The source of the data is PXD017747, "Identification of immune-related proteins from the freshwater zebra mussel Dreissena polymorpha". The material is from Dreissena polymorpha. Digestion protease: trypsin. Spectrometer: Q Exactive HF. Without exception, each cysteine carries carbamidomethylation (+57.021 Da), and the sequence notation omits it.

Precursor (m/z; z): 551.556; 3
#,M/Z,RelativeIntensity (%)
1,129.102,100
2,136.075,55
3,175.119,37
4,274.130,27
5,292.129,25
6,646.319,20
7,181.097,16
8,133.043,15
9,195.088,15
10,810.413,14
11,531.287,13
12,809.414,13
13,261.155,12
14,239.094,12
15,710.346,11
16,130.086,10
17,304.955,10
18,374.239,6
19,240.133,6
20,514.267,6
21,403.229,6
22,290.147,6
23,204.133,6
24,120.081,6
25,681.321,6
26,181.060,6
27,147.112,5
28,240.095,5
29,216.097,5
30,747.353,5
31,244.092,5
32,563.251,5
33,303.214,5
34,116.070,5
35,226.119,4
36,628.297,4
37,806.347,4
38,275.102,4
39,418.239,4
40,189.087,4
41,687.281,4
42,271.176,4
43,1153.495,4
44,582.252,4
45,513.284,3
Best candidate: SQGHYNCCDQIDR - 99%
Mods: only the fixed ones
Formula: C64H97N23O25S2
Share of listed intensity explained: 33%
Backbone bonds with an ion: 8 of 12
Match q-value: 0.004
Organism: Dreissena polymorpha
What each peak is: 133.043 -> imm. C(cam) | 136.075 -> imm. Y | 175.119 -> y(1) | 216.097 -> b(2) | 290.147 -> y(2) | 403.229 -> y(3) | 513.284 -> y(4)-H2O | 514.267 -> y(4)-NH3 | 531.287 -> y(4) | 628.297 -> y(5)-H2O | 646.319 -> y(5) | 687.281 -> b(6) | 806.347 -> y(6)